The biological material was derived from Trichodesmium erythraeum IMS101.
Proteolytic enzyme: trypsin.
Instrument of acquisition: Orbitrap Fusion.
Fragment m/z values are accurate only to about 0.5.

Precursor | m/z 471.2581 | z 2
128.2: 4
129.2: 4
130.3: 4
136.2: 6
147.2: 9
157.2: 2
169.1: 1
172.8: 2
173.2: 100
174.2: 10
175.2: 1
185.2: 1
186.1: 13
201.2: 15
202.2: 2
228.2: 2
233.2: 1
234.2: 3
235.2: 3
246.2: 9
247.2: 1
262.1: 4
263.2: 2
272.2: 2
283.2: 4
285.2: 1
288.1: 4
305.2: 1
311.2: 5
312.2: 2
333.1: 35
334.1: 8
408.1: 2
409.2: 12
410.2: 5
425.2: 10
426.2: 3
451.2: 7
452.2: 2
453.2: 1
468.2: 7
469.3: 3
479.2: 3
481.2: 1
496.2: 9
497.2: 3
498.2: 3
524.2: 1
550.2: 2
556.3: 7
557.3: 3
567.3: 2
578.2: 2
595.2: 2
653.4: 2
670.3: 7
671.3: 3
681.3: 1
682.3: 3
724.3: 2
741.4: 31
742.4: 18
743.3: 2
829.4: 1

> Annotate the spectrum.
147.2	y1 +K
246.2	y2 +V
409.2	y3 +Y
556.3	y4 +F
670.3	y5 +N
741.4	y6 +A
201.2	b2 +SL
653.4	y5-NH3
173.2	a2
136.2	imm(Y)
557.3	y4 13C
671.3	y5 13C
742.4	y6 13C

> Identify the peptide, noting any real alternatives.
SLANFYVK
Match confidence: secure
Alternative assignments: nothing close

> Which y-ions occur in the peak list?
y1, y2, y3, y4, y5 and y6.

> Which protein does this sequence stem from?
N-acyl-D-glucosamine 2-epimerase (Tery_5018, Q10UZ4), residues 116 to 123.

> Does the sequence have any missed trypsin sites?
Count: 0.

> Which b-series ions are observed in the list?
b2.